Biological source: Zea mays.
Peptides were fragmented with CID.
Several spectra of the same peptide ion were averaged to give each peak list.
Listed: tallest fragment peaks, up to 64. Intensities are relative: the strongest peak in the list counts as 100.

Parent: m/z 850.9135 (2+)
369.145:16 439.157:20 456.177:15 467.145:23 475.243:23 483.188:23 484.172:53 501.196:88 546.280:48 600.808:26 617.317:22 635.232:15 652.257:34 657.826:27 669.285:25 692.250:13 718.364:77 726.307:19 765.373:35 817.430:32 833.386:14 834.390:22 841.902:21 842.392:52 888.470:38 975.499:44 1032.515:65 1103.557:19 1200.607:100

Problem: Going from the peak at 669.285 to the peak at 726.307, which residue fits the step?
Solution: The residue mass of glycine (G) is 57.021, which matches the gap of 57.022.

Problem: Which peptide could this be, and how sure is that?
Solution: GNTNNPAGSAVTAANVDK
Est. probability: 99%
Not ruled out: n/a

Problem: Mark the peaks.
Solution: 369.145 -> b4-18, 475.243 -> y4, 483.188 -> b5-18, 484.172 -> b5-17, 501.196 -> b5, 546.280 -> y5, 600.808 -> y13^2+, 617.317 -> y6, 652.257 -> b7-17, 657.826 -> y14^2+, 669.285 -> b7, 718.364 -> y7, 726.307 -> b8, 765.373 -> y16^2+, 817.430 -> y8, 841.902 -> p-18^2+, 842.392 -> p-17^2+, 888.470 -> y9, 975.499 -> y10, 1032.515 -> y11, 1103.557 -> y12, 1200.607 -> y13

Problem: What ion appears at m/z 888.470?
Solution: The ion y9 gives the peak at m/z 888.470; it corresponds to the last 9 residues (AVTAANVDK), charge 1+.

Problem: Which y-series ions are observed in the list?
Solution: y4, y5, y6, y7, y8, y9, y10, y11, y12, y13, y14 and y16.